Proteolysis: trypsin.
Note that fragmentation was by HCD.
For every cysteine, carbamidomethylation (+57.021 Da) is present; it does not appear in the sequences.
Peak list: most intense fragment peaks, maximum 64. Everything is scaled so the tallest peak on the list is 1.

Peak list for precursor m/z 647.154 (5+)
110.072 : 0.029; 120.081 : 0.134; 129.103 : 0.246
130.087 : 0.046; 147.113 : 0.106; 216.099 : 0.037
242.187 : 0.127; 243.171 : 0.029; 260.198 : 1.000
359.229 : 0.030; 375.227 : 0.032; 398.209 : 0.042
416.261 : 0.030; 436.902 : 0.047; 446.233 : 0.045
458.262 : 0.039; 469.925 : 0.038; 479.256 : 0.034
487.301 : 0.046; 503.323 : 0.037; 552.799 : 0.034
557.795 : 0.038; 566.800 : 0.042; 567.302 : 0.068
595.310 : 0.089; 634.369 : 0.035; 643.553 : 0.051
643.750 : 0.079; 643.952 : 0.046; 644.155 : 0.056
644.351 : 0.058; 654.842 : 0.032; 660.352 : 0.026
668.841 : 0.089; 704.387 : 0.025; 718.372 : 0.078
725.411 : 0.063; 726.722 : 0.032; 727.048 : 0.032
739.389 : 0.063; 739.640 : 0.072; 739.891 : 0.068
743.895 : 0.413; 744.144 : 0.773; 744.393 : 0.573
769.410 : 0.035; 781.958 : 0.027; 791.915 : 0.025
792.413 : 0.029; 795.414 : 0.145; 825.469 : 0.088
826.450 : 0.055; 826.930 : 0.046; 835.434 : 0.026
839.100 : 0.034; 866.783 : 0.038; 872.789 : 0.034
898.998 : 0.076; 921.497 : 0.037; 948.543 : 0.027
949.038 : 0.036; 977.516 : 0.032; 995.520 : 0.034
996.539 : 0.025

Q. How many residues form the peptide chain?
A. The peptide is 28 residues long.

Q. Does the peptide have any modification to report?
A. Modifications to report: none.

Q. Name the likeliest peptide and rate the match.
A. SSVRHLDLSHGFVFSLNSRVFETLKDLK
Confidence: almost certain

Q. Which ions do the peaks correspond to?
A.
260.198  y2
129.103  y1-H2O
795.414  b7
120.081  imm F
242.187  y2-H2O
147.113  y1
595.310  b11^2+
668.841  b12^2+
825.469  y14^2+
643.750  p-NH3^5+
718.372  b13^2+
898.998  y15^2+
567.302  b5
725.411  y12^2+
644.351  p-NH3^5+ 3rd isotope
644.155  p-NH3^5+ 2nd isotope
643.553  p-H2O^5+
130.087  y1-NH3
643.952  p-NH3^5+ isotope
446.233  b12^3+
398.209  b7^2+
566.800  b10^2+
458.262  internal-TLKD
557.795  b10-H2O^2+
503.323  y4
949.038  y16^2+ isotope
839.100  b22^3+
479.256  b13^3+
995.520  b9
872.789  b23^3+
977.516  b9-H2O
375.227  y3
359.229  y6^2+
110.072  imm H
243.171  y2-NH3
792.413  b14^2+ isotope
948.543  y16^2+
781.958  y13^2+
835.434  b15^2+
791.915  b14^2+

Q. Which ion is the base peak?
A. What appears at m/z 260.198 is y2, namely the last 2 residues (LK), charge 1+.

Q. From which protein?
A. Toll-like receptor 5 (TLR5, O60602), residues 288 to 315.